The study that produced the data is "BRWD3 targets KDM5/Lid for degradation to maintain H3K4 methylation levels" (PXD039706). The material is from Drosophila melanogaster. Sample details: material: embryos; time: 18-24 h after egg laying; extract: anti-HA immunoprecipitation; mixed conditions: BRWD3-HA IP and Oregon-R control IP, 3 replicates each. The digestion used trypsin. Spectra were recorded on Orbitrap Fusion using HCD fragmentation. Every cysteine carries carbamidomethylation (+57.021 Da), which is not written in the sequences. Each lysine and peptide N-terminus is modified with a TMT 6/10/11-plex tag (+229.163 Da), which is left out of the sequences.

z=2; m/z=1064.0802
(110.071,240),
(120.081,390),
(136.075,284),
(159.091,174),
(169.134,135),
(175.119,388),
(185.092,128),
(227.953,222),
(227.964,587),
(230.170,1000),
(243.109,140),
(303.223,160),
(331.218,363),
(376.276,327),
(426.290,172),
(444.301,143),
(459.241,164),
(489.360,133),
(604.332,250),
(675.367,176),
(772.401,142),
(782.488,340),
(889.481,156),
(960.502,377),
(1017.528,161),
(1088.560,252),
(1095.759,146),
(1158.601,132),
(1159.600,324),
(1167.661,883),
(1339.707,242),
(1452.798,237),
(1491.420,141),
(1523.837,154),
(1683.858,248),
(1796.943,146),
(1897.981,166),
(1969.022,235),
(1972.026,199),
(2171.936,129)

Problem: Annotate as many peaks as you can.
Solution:
| m/z | ion |
|---|---|
| 175.12 | y1 |
| 782.49 | y7 |
| 1167.66 | y11 |
| 1339.71 | y13 |
| 1452.80 | y14 |
| 1523.84 | y15 |
| 1683.86 | y16 |
| 1796.94 | y17 |
| 331.22 | b1 |
| 444.30 | b2 |
| 604.33 | b3 |
| 675.37 | b4 |
| 960.50 | b7 |
| 1017.53 | b8 |
| 1088.56 | b9 |
| 1159.60 | b10 |
| 426.29 | b2-18 |
| 303.22 | a1 |
| 159.09 | immonium W |
| 230.17 | whole tag |

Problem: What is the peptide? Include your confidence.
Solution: TICALGDGAAWPVQGLIR [99%]

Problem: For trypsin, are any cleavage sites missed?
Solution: None present.

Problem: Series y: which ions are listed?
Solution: y1, y7, y11, y13, y14, y15, y16 and y17.

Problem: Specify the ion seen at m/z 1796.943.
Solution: m/z 1796.943 is y17: the last 17 residues (ICALGDGAAWPVQGLIR), charge 1+.